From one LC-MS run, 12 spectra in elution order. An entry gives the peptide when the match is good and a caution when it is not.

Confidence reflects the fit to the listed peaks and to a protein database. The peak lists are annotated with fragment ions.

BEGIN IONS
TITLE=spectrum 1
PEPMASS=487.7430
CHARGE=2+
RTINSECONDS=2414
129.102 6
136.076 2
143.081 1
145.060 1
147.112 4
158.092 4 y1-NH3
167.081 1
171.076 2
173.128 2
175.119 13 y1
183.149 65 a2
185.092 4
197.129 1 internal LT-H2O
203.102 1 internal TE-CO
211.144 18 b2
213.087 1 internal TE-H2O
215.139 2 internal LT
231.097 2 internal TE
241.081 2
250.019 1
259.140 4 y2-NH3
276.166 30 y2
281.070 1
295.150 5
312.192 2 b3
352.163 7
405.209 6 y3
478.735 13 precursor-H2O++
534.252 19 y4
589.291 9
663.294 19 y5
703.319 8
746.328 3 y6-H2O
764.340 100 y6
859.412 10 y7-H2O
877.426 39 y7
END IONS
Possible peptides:
#1 PLTEEETR [very high]
Modified residues: none; Protein: 60S ribosome subunit biogenesis protein NIP7 homolog (NIP7, Q9Y221); Order not fixed by the main ion series: none

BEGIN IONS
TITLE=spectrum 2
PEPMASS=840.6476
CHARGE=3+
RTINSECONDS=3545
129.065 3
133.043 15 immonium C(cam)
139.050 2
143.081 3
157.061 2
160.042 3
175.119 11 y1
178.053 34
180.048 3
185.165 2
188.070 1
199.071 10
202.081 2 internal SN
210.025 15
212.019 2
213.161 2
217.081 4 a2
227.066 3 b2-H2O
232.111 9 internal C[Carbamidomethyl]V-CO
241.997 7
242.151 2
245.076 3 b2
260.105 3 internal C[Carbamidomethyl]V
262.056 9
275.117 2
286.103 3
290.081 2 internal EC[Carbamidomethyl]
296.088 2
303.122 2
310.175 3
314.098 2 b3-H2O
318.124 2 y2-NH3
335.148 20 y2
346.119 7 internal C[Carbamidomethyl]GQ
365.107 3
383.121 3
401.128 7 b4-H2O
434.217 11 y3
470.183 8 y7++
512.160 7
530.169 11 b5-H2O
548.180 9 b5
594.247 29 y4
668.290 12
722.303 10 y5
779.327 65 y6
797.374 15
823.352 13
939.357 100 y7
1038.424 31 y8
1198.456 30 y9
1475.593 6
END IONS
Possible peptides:
#1 EN[Deamidated]SSEIC[Carbamidomethyl]SNNGEC[Carbamidomethyl]VC[Carbamidomethyl]GQC[Carbamidomethyl]VC[Carbamidomethyl]R [high]
Modified residues: deamidation on N2, carbamidomethylation on C7, carbamidomethylation on C13, carbamidomethylation on C15, carbamidomethylation on C18 and carbamidomethylation on C20; Protein: Integrin beta-1 (ITGB1, P05556); Order not fixed by the main ion series: E1-N2, S3-E5, I6-E12

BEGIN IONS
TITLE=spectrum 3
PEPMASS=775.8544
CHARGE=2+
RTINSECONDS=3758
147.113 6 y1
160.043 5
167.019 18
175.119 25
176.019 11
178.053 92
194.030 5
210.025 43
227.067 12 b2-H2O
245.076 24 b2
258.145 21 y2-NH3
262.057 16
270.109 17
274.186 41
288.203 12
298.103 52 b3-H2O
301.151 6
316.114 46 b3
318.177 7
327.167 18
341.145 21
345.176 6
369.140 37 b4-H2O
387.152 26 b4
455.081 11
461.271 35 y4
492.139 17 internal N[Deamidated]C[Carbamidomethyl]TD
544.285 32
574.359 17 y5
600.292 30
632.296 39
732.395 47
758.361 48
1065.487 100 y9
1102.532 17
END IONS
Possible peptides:
#1 EDAAVN[Deamidated]C[Carbamidomethyl]TDISVQK [high]
Modified residues: deamidation on N6 and carbamidomethylation on C7; Protein: Scavenger receptor cysteine-rich type 1 protein M130 (CD163, Q86VB7); Order not fixed by the main ion series: E1-D2, N6-D9, S11-Q13

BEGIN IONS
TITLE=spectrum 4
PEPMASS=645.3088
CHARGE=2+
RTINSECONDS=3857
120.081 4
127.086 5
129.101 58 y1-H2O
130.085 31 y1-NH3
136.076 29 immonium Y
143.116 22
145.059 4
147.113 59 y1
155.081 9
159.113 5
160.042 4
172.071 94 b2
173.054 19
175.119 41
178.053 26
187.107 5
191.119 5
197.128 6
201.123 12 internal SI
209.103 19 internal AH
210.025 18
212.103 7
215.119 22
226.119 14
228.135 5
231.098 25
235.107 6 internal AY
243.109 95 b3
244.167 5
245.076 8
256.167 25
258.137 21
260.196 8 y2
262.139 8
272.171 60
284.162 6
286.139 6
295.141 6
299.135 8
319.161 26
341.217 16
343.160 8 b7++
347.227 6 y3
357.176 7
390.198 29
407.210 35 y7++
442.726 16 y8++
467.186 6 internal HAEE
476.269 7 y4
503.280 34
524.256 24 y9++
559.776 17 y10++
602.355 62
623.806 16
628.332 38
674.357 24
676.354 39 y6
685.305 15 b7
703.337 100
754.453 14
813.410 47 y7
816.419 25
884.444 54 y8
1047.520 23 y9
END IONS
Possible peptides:
#1 [Carbamyl]-GAAYAHAEESIK [moderate]

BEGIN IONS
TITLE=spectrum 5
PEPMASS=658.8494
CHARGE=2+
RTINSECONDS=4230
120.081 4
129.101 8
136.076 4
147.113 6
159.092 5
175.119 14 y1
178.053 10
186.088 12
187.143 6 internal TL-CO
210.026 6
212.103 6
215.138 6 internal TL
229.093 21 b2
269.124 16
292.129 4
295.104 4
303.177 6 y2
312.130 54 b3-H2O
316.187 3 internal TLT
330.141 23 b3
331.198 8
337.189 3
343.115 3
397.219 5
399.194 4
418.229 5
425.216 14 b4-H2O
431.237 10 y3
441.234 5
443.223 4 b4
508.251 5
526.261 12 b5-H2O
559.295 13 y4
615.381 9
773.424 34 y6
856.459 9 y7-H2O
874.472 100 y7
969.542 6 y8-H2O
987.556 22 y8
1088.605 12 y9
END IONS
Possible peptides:
#1 [Carbamyl]-GQTLTLTQQQR [high]
Modified residues: carbamylation on the N-terminus; Protein: Calcium-transporting ATPase type 2C member 1 (ATP2C1, P98194); Order not fixed by the main ion series: G1-Q2, L6-T7

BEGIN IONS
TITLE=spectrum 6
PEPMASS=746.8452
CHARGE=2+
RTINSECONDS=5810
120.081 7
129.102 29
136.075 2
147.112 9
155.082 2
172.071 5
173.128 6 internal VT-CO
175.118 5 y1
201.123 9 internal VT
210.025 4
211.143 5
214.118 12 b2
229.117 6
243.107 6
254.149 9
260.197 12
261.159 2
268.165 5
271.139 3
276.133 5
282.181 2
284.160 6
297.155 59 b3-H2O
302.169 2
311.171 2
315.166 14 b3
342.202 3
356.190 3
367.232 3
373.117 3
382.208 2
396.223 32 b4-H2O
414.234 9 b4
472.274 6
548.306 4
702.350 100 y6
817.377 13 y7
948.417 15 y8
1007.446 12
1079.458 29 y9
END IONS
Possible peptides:
#1 [Carbamyl]-AVTVMMDPNSTQR [high]
Modified residues: carbamylation on the N-terminus; Protein: Exportin-5 (XPO5, Q9HAV4); Order not fixed by the main ion series: A1-V2, P8-Q12

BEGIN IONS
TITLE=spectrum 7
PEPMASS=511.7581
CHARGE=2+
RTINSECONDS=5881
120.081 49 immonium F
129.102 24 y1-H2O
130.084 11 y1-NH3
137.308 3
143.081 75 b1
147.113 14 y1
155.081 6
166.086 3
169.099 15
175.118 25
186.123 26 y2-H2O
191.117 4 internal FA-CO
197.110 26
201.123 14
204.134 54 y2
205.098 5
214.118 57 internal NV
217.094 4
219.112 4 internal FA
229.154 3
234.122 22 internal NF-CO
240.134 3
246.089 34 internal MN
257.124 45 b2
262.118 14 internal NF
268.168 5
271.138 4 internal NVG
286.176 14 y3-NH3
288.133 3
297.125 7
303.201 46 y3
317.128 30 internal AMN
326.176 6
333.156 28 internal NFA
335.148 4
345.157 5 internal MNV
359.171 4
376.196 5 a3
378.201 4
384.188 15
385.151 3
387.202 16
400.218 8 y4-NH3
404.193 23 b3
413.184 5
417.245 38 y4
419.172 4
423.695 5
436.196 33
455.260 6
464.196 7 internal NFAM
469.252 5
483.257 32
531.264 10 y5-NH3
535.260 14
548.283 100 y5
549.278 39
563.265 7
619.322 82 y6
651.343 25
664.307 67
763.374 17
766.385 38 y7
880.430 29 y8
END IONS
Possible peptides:
#1 [Carbamyl]-VNFAMNVGK [high]
Modified residues: carbamylation on the N-terminus; Protein: Pyruvate kinase PKM (PKM, P14618); Order not fixed by the main ion series: none

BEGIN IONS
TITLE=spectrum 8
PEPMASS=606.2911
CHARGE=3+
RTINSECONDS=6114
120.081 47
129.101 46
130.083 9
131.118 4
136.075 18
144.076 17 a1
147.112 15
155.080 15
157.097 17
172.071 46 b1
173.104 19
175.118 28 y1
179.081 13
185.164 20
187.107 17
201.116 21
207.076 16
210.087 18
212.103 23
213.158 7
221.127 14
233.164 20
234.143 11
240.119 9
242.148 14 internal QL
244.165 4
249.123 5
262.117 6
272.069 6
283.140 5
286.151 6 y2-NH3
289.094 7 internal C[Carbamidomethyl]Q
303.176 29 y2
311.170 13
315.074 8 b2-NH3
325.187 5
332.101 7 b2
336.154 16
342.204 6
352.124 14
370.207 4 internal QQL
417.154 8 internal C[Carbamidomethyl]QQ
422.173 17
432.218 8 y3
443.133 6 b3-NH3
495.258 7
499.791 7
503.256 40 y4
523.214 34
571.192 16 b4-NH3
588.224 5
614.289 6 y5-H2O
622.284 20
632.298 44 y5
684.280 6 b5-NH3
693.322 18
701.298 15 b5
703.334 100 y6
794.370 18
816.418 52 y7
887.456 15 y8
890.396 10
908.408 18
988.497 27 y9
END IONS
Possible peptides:
#1 [Carbamyl]-QC[Carbamidomethyl]QQLQTAIAEAEQR [moderate]

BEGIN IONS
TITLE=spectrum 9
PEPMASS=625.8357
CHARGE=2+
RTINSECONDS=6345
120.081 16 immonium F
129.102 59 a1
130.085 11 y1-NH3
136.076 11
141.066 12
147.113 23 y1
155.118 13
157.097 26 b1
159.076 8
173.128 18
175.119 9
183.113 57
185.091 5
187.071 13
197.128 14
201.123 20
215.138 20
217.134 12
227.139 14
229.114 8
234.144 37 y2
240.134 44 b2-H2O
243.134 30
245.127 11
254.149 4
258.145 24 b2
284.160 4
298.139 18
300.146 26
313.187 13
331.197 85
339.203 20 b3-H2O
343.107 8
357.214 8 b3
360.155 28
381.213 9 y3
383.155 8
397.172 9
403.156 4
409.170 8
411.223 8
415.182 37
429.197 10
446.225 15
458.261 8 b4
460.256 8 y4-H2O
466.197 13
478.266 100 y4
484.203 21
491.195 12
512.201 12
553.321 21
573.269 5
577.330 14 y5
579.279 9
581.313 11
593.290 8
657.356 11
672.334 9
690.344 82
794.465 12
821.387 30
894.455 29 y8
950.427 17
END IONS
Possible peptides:
#1 [Carbamyl]-ITVTSEVPFSK [high]
Modified residues: carbamylation on the N-terminus; Protein: Large ribosomal subunit protein eL22 (RPL22, P35268); Order not fixed by the main ion series: S5-E6

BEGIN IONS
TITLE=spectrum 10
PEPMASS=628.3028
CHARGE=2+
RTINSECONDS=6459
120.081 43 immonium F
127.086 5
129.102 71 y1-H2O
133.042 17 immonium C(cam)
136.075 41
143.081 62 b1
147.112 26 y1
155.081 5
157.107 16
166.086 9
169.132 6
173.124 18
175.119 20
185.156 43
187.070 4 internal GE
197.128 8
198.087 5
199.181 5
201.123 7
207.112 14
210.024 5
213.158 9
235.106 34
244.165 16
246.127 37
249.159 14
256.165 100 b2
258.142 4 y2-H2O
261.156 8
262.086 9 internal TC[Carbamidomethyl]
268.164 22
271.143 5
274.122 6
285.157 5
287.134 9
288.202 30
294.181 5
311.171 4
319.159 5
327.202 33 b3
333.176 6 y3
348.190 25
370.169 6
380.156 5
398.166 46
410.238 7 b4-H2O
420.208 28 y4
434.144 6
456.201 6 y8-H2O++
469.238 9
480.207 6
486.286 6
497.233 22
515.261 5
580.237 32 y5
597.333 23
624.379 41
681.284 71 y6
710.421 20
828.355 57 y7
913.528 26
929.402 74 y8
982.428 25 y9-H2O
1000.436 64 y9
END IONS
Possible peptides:
#1 [Carbamyl]-VIATFTC[Carbamidomethyl]SGEK [high]
Modified residues: carbamylation on the N-terminus and carbamidomethylation on C7; Protein: 4-trimethylaminobutyraldehyde dehydrogenase (ALDH9A1, P49189); Order not fixed by the main ion series: G9-E10

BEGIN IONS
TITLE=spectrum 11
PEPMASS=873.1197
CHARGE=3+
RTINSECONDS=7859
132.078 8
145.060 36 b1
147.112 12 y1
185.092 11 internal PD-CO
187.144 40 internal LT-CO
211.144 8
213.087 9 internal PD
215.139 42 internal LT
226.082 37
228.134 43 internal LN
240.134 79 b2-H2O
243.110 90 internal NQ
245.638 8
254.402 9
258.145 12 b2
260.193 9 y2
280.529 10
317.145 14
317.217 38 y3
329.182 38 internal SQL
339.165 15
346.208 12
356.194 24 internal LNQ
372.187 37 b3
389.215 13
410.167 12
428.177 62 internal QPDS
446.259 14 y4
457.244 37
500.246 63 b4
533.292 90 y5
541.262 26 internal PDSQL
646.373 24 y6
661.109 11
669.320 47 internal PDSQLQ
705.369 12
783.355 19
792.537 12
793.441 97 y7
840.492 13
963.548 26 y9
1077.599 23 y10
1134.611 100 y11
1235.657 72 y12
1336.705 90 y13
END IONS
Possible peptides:
#1 [Carbamyl]-TLNQPDSQLQLTTGNGLFLSEGLK [high]
Modified residues: carbamylation on the N-terminus; Protein: Alpha-1-antitrypsin (SERPINA1, P01009); Order not fixed by the main ion series: P5-L11, G16-L17

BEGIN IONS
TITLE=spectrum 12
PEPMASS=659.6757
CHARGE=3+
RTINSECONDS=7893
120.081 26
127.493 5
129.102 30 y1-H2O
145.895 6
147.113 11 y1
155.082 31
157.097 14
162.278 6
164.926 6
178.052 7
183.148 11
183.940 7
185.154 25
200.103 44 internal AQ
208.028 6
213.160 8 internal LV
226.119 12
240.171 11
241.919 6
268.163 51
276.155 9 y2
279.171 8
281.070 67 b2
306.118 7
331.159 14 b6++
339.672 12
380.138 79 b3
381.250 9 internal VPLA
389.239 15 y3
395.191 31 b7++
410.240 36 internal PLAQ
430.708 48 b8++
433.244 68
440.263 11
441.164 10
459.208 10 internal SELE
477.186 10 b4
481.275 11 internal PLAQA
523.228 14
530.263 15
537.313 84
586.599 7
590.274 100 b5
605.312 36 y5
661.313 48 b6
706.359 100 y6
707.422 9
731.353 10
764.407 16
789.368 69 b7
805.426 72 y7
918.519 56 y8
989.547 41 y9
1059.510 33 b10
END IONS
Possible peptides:
#1 C[Pyro-carbamidomethyl]HVPLAQAQALVTSELEK [moderate]

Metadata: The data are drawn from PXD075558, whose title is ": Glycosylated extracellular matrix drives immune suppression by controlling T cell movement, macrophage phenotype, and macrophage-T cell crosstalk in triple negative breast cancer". Sample organism: Homo sapiens. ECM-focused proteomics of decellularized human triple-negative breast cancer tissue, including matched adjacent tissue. Digestion of the proteins employed trypsin. Data were collected on Q Exactive.